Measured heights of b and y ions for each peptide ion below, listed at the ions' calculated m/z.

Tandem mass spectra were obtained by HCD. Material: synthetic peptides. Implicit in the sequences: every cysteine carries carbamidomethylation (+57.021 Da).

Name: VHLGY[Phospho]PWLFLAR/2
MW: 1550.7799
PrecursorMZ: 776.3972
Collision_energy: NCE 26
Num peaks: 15
175.119 60 y1+
237.135 999 b2+
246.156 50 y2+
350.219 529 b3+
359.240 70 y3+
407.240 70 b4+
506.309 40 y4+
650.270 330 b5+
658.334 140 y10++
726.863 729 y11++
902.525 509 y7+
1145.554 130 y8+
1193.554 30 b9+
1202.576 829 y9+
1315.660 989 y10+

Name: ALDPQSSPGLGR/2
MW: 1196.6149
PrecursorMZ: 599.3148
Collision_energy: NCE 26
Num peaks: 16
175.119 20 y1+
185.128 90 b2+
232.140 30 y2+
300.155 130 b3+
449.741 999 y9++
499.299 170 y5+
507.254 270 y10++
525.267 20 b5+
586.331 90 y6+
612.299 20 b6+
673.363 170 y7+
699.331 40 b7+
801.421 40 y8+
898.474 240 y9+
966.489 10 b10+
1013.501 120 y10+

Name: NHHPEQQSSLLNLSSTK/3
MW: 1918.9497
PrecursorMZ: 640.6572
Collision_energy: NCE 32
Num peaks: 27
147.113 50 y1+
248.160 110 y2+
252.109 370 b2+
308.135 160 b5++
335.193 210 y3+
372.165 509 b6++
389.168 779 b3+
422.225 340 y4+
436.194 639 b7++
438.263 40 y8++
479.710 270 b8++
523.226 170 b9++
535.309 290 y5+
579.768 90 b10++
615.263 290 b5+
636.310 100 b11++
649.352 859 y6+
693.331 40 b12++
743.322 350 b6+
762.436 999 y7+
871.381 100 b7+
875.520 430 y8+
962.552 470 y9+
1045.445 40 b9+
1049.584 649 y10+
1158.529 40 b10+
1177.642 120 y11+